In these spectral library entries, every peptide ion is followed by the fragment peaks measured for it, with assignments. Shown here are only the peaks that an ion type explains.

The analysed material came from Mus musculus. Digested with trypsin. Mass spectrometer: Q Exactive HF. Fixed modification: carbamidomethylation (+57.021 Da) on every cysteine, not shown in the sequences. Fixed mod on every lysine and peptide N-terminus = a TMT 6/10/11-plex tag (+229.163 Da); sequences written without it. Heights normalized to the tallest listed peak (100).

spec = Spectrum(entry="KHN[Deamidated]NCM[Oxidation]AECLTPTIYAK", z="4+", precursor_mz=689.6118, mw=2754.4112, ms2={110.072: (7, "immonium H"), 133.043: (5, "immonium C(cam)"), 136.076: (8, "immonium Y"), 171.113: (7, "int. TP-CO"), 181.097: (12, "int. TP-H2O"), 199.108: (8, "int. TP"), 215.139: (5, "int. LT"), 230.170: (87, "intact tag"), 362.747: (5, "b2++"), 371.868: (4, "b5+++"), 376.276: (62, "y1"), 420.261: (21, "b3++"), 429.303: (6, "y2-H2O"), 447.313: (100, "y2"), 557.298: (6, "b5++"), 587.431: (5, "b1"), 610.377: (29, "y3"), 630.816: (5, "b6++"), 666.332: (5, "b7++"), 723.462: (7, "y4"), 730.857: (8, "b8++"), 810.873: (4, "b9++"), 824.512: (4, "y5"), 839.516: (8, "b3"), 921.563: (10, "y6")})
Confidence: 99%

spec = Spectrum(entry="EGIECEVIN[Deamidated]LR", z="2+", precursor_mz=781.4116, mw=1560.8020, ms2={102.056: (3, "immonium E"), 112.088: (2, "immonium R-NH3"), 133.043: (1, "immonium C(cam)"), 157.109: (1, "y1-H2O"), 158.093: (7, "y1-NH3"), 175.119: (28, "y1"), 201.124: (3, "int. EV-CO"), 229.119: (2, "int. EV"), 230.171: (22, "intact tag"), 270.193: (1, "y2-H2O"), 271.177: (9, "y2-NH3"), 272.070: (1, "int. EC-H2O"), 288.203: (100, "y2"), 290.081: (3, "int. EC"), 331.218: (6, "a1"), 359.213: (9, "b1"), 385.220: (1, "y3-H2O"), 386.203: (3, "y3-NH3"), 388.240: (1, "a2"), 389.150: (1, "int. CEV"), 401.113: (1, "int. ECE-H2O"), 403.230: (7, "y3"), 416.235: (9, "b2"), 419.124: (1, "int. ECE"), 501.324: (6, "a3"), 529.319: (8, "b3"), 630.369: (2, "a4"), 658.362: (9, "b4"), 790.397: (3, "a5"), 818.392: (6, "b5"), 919.441: (8, "a6"), 947.436: (19, "b6"), 1018.510: (3, "a7"), 1046.505: (7, "b7"), 1159.586: (2, "b8"), 1203.607: (1, "y10"), 1274.613: (6, "b9")})
Confidence: 99%

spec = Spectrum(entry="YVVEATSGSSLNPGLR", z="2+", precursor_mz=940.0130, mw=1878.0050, ms2={102.055: (4, "immonium E"), 112.087: (3, "immonium R-NH3"), 136.076: (4, "immonium Y"), 155.082: (11, "int. PG"), 158.093: (6, "y1-NH3"), 175.119: (23, "y1"), 230.170: (100, "intact tag"), 268.166: (4, "int. PGL"), 365.239: (22, "a1"), 393.234: (49, "b1"), 425.251: (20, "y4-NH3"), 442.278: (15, "y4"), 464.308: (11, "a2"), 492.302: (33, "b2"), 539.295: (6, "y5-NH3"), 563.377: (3, "a3"), 591.371: (15, "b3"), 720.414: (17, "b4"), 791.451: (8, "b5"), 892.498: (4, "b6"), 987.522: (6, "y10"), 1088.568: (5, "y11"), 1159.607: (10, "y12"), 1288.653: (7, "y13"), 1289.653: (7, "y13 iso1"), 1387.722: (7, "y14"), 1388.726: (8, "y14 iso1"), 1486.787: (4, "y15"), 1487.788: (6, "y15 iso1")})
Confidence: 99%